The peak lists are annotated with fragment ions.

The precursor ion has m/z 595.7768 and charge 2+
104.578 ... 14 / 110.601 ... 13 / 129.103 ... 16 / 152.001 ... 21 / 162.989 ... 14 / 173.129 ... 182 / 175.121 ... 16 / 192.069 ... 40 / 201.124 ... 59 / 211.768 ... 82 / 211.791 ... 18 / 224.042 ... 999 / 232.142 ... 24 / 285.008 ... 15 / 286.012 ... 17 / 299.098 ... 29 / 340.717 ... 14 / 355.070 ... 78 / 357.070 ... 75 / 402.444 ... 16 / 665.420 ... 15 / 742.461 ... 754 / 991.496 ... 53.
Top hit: no confident match

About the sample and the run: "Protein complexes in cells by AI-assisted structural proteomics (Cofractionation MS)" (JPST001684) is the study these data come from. Sample: Bacillus subtilis subsp. subtilis str. 168. Sample details: strain: 168. The digesting enzyme was trypsin. Mass spectrometer: Q Exactive.